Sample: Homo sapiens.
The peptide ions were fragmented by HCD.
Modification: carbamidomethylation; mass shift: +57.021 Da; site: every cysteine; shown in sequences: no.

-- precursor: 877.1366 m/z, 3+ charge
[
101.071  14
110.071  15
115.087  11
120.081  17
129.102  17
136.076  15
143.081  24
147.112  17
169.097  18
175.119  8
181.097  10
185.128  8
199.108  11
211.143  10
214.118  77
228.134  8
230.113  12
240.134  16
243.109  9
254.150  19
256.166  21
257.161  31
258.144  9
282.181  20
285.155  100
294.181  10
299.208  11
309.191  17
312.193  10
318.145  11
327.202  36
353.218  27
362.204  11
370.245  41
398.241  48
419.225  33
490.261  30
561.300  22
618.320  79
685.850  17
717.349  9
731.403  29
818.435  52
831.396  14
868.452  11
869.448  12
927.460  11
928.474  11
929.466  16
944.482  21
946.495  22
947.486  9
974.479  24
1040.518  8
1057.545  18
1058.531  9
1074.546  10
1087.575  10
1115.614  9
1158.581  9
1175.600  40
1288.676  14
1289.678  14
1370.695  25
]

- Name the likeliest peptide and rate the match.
  AAAALPTLYNQNLLTQQSIGAAGSQK - high, 99%

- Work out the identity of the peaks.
  imm Q 101.07 | a_2 115.09 | y_1-H2O 129.10 | imm Y 136.08 | b_2 143.08 | y_1 147.11 | internal PT-H2O 181.10 | internal AL 185.13 | internal PT 199.11 | internal LP 211.14 | b_3 214.12 | internal NL 228.13 | internal TQ 230.11 | internal NQ 243.11 | internal AAL 256.17 | y_2-H2O 257.16 | y_2-NH3 258.14 | internal ALP 282.18 | b_4 285.16 | internal LPT-H2O 294.18 | internal LPT 312.19 | internal AAAL 327.20 | internal AALP 353.22 | y_3 362.20 | a_5 370.25 | b_5 398.24 | y_4 419.23 | y_5 490.26 | y_6 561.30 | y_7 618.32 | y_8 731.40 | y_9 818.44 | y_10-NH3 929.47 | y_10 946.50 | y_11 1074.55 | y_12-NH3 1158.58 | y_12 1175.60 | y_13 1288.68 | y_13 13C 1289.68

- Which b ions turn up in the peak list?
  b2, b3, b4 and b5.

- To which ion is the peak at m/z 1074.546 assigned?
  The signal at m/z 1074.546 corresponds to y_11, namely the last 11 residues (QQSIGAAGSQK), charge 1+.

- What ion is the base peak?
  m/z 285.155 is assigned as b_4, that is, the first 4 residues (AAAA), charge 1+.

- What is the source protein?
  CUGBP Elav-like family member 1 (CELF1, Q92879), residues 370 to 395.